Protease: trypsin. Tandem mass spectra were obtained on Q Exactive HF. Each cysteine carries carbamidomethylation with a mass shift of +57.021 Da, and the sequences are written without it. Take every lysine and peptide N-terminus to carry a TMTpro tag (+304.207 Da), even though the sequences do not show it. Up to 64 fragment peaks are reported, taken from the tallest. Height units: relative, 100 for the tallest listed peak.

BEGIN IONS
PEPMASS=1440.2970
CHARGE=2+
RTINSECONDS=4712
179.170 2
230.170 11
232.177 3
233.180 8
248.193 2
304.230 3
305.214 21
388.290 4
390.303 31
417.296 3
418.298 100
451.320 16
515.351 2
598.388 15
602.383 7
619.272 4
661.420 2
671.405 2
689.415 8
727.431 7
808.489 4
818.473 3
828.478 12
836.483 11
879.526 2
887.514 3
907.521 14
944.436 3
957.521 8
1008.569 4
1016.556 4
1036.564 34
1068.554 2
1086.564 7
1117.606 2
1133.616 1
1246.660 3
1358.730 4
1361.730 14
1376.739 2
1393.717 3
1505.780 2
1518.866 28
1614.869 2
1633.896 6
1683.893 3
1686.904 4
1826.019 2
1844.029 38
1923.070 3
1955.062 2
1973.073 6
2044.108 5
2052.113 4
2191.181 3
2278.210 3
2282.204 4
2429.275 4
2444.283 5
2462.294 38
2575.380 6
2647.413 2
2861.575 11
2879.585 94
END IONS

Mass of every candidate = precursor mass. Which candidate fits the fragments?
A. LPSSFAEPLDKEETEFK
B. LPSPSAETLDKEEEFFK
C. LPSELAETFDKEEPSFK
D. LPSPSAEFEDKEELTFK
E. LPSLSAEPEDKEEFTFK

Option A: LPSSFAEPLDKEETEFK. Series b and y, matched ions: 27 for A, 9 for B, 9 for C, 10 for D and 9 for E.

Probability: 99%
Explained peaks:
* 305.214 = whole tag
* 390.303 = a1
* 418.298 = b1
* 451.320 = y1
* 515.351 = b2
* 598.388 = y2
* 602.383 = b3
* 619.272 = int. PSSFAE
* 661.420 = a4
* 671.405 = b4-H2O
* 689.415 = b4
* 727.431 = y3
* 808.489 = a5
* 818.473 = b5-H2O
* 828.478 = y4
* 836.483 = b5
* 879.526 = a6
* 887.514 = int. PLDKE
* 907.521 = b6
* 957.521 = y5
* 1008.569 = a7
* 1016.556 = int. PLDKEE
* 1036.564 = b7
* 1068.554 = y6-H2O
* 1086.564 = y6
* 1133.616 = b8
* 1361.730 = b10
* 1518.866 = y7
* 1633.896 = y8
* 1826.019 = y10-H2O
* 1844.029 = y10
* 1923.070 = b12
* 1955.062 = y11-H2O
* 1973.073 = y11
* 2044.108 = y12
* 2052.113 = b13
* 2191.181 = y13
* 2278.210 = y14
* 2282.204 = b15
* 2429.275 = b16
* 2444.283 = y16-H2O
* 2462.294 = y16
* 2879.585 = prec